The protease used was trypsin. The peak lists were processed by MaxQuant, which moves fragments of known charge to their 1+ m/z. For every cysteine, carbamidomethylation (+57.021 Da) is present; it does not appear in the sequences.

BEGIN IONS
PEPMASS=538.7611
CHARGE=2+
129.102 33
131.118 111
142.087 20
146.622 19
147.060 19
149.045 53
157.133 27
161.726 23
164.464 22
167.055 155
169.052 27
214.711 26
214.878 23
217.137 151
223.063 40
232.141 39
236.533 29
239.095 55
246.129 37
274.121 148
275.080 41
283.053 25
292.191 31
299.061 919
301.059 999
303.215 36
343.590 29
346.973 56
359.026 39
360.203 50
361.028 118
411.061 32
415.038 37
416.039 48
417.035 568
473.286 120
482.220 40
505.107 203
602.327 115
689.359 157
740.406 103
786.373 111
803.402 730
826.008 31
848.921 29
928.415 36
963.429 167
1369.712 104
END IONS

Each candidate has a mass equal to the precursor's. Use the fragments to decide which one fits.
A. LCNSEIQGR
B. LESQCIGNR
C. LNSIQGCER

A, i.e. LCNSEIQGR.

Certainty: very high, 99%
Peak annotations:
- 232.141: y_2
- 360.203: y_3
- 473.286: y_4
- 602.327: y_5
- 689.359: y_6
- 803.402: y_7
- 963.429: y_8
- 482.220: y_8++
- 274.121: b_2
- 786.373: y_7-NH3
- 246.129: a_2